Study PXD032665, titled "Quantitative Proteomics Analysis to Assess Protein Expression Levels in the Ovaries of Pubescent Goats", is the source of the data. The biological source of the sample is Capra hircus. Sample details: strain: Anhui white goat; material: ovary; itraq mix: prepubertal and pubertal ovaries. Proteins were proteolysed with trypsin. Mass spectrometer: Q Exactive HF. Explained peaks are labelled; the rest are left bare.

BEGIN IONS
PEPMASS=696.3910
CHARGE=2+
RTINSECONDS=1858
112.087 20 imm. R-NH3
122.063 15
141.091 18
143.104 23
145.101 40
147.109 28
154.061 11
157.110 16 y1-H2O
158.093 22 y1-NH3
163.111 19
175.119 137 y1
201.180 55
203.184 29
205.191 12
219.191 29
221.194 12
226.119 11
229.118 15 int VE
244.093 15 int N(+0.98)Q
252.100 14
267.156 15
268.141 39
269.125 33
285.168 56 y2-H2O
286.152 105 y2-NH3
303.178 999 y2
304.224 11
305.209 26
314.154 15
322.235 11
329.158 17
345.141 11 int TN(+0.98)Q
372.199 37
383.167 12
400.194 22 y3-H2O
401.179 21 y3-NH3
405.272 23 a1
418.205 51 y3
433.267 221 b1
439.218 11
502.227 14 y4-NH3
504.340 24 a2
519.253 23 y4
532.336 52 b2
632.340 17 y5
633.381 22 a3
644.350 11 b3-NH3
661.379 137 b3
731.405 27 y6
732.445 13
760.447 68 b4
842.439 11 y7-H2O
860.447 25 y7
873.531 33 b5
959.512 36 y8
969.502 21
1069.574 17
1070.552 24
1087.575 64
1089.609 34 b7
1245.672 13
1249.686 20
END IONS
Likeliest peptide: (+304.21)-QVEVLTN(+0.98)QR (high)
Formula: C52[13C]7H102N17[15N]O20
Theoretical neutral mass: 1390.7723 Da
Backbone bonds with an ion: 8 of 8
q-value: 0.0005
Neutral mass: 1390.767 Da